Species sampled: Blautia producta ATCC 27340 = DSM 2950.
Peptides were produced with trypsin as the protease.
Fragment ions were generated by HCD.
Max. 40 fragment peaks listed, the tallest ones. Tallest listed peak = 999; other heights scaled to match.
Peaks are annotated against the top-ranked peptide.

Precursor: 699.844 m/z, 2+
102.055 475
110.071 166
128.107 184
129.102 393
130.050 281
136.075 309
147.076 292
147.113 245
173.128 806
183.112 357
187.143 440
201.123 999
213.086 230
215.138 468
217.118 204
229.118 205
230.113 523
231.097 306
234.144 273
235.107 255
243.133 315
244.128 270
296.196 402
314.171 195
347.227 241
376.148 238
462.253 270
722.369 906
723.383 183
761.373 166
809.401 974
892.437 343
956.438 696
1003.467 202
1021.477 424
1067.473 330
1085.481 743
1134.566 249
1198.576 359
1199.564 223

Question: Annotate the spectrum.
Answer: [(147.113, "y_1 +K"), (234.144, "y_2 +S"), (347.227, "y_3 +L"), (462.253, "y_4 +D"), (722.369, "y_6 +PY"), (809.401, "y_7 +S"), (956.438, "y_8 +M(+15.99)"), (1085.481, "y_9 +E"), (201.123, "b_2 +VT"), (129.102, "y_1-18"), (217.118, "y_2-17"), (892.437, "y_8-64"), (1021.477, "y_9-64"), (1067.473, "y_9-18"), (1134.566, "y_10-64"), (183.112, "b_2-18"), (296.196, "b_3-18"), (173.128, "a_2"), (187.143, "int(TI-28)"), (215.138, "int(TI)"), (229.118, "int(DL)"), (243.133, "int(IE)"), (376.148, "int(PYD)"), (102.055, "imm(E)"), (136.075, "imm(Y)")]

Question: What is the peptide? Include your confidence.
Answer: VTIEM(+15.99)SPYDLSK
Reliability: very high

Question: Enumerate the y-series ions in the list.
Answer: y1, y2, y3, y4, y6, y7, y8 and y9.

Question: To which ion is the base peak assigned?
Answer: m/z: 201.123 | Ion: b_2 | Description: the first 2 residues (VT), charge 1+

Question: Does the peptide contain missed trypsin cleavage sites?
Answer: No, none.

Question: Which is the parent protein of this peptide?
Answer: Translation initiation factor IF-1 (infA, A0ABX6JG12), residues 53 to 64.